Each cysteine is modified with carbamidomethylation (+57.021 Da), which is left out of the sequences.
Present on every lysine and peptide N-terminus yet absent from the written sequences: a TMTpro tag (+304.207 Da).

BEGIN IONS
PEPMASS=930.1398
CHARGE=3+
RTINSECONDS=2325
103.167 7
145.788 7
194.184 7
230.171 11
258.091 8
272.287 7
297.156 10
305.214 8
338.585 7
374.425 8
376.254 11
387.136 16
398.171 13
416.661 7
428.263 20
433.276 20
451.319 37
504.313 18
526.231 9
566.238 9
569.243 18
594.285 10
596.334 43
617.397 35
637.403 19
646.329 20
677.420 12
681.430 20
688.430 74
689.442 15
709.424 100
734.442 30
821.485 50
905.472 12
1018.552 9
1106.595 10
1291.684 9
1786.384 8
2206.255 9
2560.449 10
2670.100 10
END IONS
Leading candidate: QYLPGNEQGVACSGSDPSWK
Match confidence: 90%
Modified residues: only the fixed ones
Formula: C109[13C]14H188N28[15N]4O39S
Theoretical neutral mass: 2787.3783 Da
Matched intensity: 44%
Cleavages seen: 8 of 19
Protein: Probable cytosolic iron-sulfur protein assembly protein CIAO1 (Ciao1, Q99KN2)
Location: 223-242
Precursor neutral mass: 2787.398 Da
Residues whose order the peaks leave open: P4-E7, Q8-G9, V10-D16, P17-S18
Annotated peaks:
  305.214 tag ion
  398.171 int(PGNE)
  433.276 b1
  451.319 y1
  526.231 int(PGNEQ)
  596.334 b2
  637.403 y2
  681.430 a3
  709.424 b3
  821.485 y4
  1106.595 b7
  1291.684 b9

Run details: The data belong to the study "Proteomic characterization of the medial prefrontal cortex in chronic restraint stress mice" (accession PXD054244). Biological source: Mus musculus. The sample: material: medial prefrontal cortex. Proteolysis was carried out with trypsin. Tandem mass spectra were obtained on Orbitrap Fusion Lumos.